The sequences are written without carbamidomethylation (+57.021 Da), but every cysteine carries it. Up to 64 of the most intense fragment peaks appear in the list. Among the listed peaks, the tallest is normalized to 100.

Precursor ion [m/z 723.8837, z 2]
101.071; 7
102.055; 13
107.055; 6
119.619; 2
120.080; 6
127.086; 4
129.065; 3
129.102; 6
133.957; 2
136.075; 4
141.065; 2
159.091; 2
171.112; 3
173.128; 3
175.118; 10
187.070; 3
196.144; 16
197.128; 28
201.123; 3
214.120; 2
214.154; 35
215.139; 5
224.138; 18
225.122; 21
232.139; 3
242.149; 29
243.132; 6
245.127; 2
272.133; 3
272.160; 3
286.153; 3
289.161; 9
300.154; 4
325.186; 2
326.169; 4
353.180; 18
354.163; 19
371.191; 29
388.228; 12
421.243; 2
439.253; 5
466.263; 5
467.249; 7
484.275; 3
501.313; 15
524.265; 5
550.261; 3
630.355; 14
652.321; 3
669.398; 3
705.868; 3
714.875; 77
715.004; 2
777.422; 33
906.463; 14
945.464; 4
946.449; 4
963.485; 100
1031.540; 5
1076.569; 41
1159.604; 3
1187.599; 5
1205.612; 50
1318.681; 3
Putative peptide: QLEIGEFEIVNR
Confidence: very strong, 99%
Elemental formula: C64H103N17O21; Explained intensity: 82%; Bonds covered: 10 of 11; Source protein: Peptidase M1 leukotriene A4 hydrolase/aminopeptidase C-terminal domain-containing protein (AXG93_3102s1340, A0A176W8A8); Species: Marchantia polymorpha; Precursor neutral mass: 1445.753 Da
Ions assigned:
101.071; 7 a1
102.055; 13 imm. E
107.055; 6 unknown
119.619; 2 unknown
120.080; 6 imm. F
127.086; 4 unknown
129.065; 3 unknown
129.102; 6 unknown
133.957; 2 unknown
136.075; 4 unknown
141.065; 2 unknown
159.091; 2 unknown
171.112; 3 int IG
173.128; 3 unknown
175.118; 10 y1
187.070; 3 int GE
196.144; 16 unknown
197.128; 28 unknown
201.123; 3 unknown
214.120; 2 unknown
214.154; 35 a2
215.139; 5 int LE-CO
224.138; 18 b2-H2O
225.122; 21 b2-NH3
232.139; 3 unknown
242.149; 29 b2
243.132; 6 int LE
245.127; 2 unknown
272.133; 3 y2-NH3
272.160; 3 unknown
286.153; 3 unknown
289.161; 9 y2
300.154; 4 int EIG
325.186; 2 unknown
326.169; 4 unknown
353.180; 18 b3-H2O
354.163; 19 b3-NH3
371.191; 29 b3
388.228; 12 y3
421.243; 2 unknown
439.253; 5 unknown
466.263; 5 b4-H2O
467.249; 7 b4-NH3
484.275; 3 b4
501.313; 15 y4
524.265; 5 b5-NH3
550.261; 3 unknown
630.355; 14 y5
652.321; 3 b6-H2O
669.398; 3 unknown
705.868; 3 unknown
714.875; 77 prec-H2O++
715.004; 2 unknown
777.422; 33 y6
906.463; 14 y7
945.464; 4 unknown
946.449; 4 b8
963.485; 100 y8
1031.540; 5 unknown
1076.569; 41 y9
1159.604; 3 unknown
1187.599; 5 y10-H2O
1205.612; 50 y10
1318.681; 3 unknown

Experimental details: Taxon: Marchantia polymorpha. Conditions of this sample: run type: fraction series; material: thallus with rhizoids; pooled conditions: Tak-1, Tak-2, Mpfer-1, Mpmri-1; extract: strong cation exchange fractionation; fraction: SCX fraction 8. Protease used: trypsin. The instrument in this experiment was Q Exactive Plus; ions were fragmented by HCD.